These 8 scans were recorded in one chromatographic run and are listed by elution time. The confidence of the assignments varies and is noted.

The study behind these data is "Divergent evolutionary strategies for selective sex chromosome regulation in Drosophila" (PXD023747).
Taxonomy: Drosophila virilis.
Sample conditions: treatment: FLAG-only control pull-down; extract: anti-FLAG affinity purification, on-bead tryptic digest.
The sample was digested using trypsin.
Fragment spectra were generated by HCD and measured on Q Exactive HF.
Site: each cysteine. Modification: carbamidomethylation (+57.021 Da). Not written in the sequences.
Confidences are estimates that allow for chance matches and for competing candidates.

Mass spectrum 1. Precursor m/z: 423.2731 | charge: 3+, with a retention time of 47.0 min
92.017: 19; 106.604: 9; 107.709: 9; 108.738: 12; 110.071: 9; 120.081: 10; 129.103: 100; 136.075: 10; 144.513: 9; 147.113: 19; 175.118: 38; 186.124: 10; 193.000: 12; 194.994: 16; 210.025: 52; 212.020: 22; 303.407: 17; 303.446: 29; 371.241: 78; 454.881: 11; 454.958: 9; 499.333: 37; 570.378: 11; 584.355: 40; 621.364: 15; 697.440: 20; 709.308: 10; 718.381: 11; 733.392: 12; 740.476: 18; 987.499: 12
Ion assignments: 175.118 -> y1 +R, 499.333 -> y4 +KPV, 570.378 -> y5 +A, 371.241 -> b3 +TIR, 186.124 -> b3++, 584.355 -> b5 +VN, 697.440 -> b6 +L
Peptide: TIRVNLAKPVR with an M+1 precursor (0.99)
Modifications: none
Molecular formula: C56H103N19O14
Bond coverage: 5 of 10

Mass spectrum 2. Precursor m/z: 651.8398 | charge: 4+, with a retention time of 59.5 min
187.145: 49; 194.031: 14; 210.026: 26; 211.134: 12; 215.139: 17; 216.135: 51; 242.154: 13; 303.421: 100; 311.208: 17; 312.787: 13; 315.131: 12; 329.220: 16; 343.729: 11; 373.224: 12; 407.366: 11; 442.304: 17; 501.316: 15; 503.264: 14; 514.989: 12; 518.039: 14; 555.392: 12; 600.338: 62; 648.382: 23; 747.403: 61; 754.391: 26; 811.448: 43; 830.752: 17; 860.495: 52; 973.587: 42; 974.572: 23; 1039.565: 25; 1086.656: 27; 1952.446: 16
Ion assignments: 373.224 -> y3 +TPR, 501.316 -> y4 +K, 648.382 -> y5 +F, 811.448 -> y6 +Y, 1039.565 -> y8 +DL, 754.391 -> y13++, 503.264 -> y13+++, 215.139 -> b2 +IT, 242.154 -> y4-H2O++, 187.145 -> a2, 315.131 -> internal DAQ
Peptide: ITLQLTHSEAPGDAQDLYFKTPR with an M+3 precursor (0.90)
Modifications: none
Molecular formula: C116H181N31O37
Bond coverage: 7 of 22

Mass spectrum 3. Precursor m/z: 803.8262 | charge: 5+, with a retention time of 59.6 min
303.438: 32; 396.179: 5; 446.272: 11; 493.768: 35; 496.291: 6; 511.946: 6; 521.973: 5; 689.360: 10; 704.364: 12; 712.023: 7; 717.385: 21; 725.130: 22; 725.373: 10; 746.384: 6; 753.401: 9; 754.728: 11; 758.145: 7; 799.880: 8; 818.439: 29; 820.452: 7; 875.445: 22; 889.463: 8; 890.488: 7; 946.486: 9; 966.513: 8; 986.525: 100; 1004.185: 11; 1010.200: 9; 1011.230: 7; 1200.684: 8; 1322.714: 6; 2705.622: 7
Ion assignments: 446.272 -> y4, 717.385 -> y7 +GDV, 818.439 -> y8 +T, 889.463 -> y9 +A, 986.525 -> y10 +P, 493.768 -> y10++, 799.880 -> b14++, 712.023 -> b19+++, 754.728 -> b20+++ +K, 704.364 -> b7-H2O
Peptide: SGIVHIDETTEKCQIVSVHKPGFHLTIPATGDVVTAR with an M+2 precursor (0.60) / another sequence or form (0.40)

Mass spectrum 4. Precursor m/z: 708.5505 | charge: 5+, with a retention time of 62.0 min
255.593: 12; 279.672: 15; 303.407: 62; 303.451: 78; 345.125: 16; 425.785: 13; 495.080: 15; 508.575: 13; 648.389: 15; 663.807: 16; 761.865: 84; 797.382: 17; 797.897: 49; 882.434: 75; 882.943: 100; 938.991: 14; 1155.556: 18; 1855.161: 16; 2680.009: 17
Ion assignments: 663.807 -> y10++, 761.865 -> y12++ +PV, 797.382 -> y13++ +A, 882.434 -> y15++ +GI, 1155.556 -> b10, 882.943 -> y15++ isotope
Peptide: FADAPQHFIQSPAYSIGIAPVASYRENHYMR with an M+2 precursor (0.60) / another sequence or form (0.40)

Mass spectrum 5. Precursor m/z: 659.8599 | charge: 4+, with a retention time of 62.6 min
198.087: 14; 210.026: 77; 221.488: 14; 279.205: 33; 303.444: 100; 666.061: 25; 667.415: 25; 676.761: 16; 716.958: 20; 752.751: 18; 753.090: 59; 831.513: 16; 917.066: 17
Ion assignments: 667.415 -> y12++, 716.958 -> y13++ +V, 831.513 -> y15++ +TK, 917.066 -> y17++ +GN, 666.061 -> y18+++ +Y, 752.751 -> y20+++ +ME, 198.087 -> b3-H2O, 753.090 -> y20+++ isotope
Peptide: GSAYMEYGNTKVLAIVAPPRELVR with an M+2 precursor (0.90)
Modifications: none
Molecular formula: C118H192N32O34S
Bond coverage: 6 of 23

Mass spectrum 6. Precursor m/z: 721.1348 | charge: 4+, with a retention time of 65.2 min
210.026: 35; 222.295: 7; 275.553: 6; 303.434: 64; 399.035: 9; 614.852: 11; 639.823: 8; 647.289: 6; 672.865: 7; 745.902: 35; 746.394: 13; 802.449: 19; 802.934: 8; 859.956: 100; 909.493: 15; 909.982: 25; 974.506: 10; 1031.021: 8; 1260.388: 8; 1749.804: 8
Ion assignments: 614.852 -> y11++, 745.902 -> y13++ +FD, 802.449 -> y14++ +L, 859.956 -> y15++ +D, 909.493 -> y16++ +V
Peptide: IAHGKVDVNEVDLFDAFRVATTIHGR with an M+1 precursor (0.60) / another sequence or form (0.40)

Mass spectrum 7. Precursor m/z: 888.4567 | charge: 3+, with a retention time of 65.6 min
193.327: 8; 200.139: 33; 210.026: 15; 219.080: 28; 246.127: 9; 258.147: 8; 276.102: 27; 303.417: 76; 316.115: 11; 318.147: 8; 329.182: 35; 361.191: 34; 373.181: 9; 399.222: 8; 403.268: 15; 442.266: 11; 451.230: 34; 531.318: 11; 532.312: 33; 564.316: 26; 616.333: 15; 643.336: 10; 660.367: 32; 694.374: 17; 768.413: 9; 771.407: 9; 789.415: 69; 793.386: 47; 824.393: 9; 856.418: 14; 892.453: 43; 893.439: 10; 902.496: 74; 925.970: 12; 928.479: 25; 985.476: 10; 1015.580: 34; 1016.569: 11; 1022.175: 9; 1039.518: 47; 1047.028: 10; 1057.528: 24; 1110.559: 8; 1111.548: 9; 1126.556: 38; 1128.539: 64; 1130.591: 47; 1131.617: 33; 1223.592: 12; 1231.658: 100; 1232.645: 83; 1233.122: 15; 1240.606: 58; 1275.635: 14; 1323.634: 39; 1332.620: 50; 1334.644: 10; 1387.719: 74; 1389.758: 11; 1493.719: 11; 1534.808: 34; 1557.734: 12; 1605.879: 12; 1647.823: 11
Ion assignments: 403.268 -> y3 +KQK, 532.312 -> y4 +E, 660.367 -> y5 +Q, 789.415 -> y6 +E, 902.496 -> y7 +I, 1015.580 -> y8 +I, 1130.591 -> y9 +D, 1231.658 -> y10 +T, 616.333 -> y10++, 694.374 -> y12++ +GV, 1534.808 -> y13 +F, 1605.879 -> y14 +A, 200.139 -> b2 +AK, 329.182 -> b3 +E, 442.266 -> b4 +L, 928.479 -> b8, 1128.539 -> b10 +EA, 1275.635 -> b11 +F, 1332.620 -> b12 +G, 824.393 -> b15++ +VTD, 258.147 -> y2-NH3, 643.336 -> y5-NH3, 771.407 -> y6-H2O, 1223.592 -> y21-NH3++, 1057.528 -> b19-NH3++, 316.115 -> internal DEA
Peptide: AKELEELDEAFGVTDIIEQEKQK with an M+1 precursor (0.99)
Modifications: none
Molecular formula: C116H188N28O43
Bond coverage: 16 of 22

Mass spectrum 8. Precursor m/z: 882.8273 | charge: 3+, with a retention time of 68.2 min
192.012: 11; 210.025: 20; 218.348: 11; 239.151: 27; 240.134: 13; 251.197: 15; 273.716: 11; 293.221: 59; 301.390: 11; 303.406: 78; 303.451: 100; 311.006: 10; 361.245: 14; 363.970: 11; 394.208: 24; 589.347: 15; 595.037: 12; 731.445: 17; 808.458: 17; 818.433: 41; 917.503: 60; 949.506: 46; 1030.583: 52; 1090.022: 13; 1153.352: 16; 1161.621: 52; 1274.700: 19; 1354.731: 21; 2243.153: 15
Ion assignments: 361.245 -> y3 +TLK, 589.347 -> y5 +VE, 818.433 -> y7 +DN, 917.503 -> y8 +V, 1030.583 -> y9 +L, 1161.621 -> y10 +M, 1274.700 -> y11 +L, 949.506 -> y17++, 808.458 -> b15++, 239.151 -> b2-H2O, 240.134 -> b2-NH3, 731.445 -> b7-NH3, 1354.731 -> b13-NH3, 394.208 -> internal PPAQ
Peptide: QKPLLPAPPAQTELMLVDNVETLK with an M+1 precursor (0.90)
Modifications: none
Molecular formula: C119H201N29O36S
Bond coverage: 8 of 23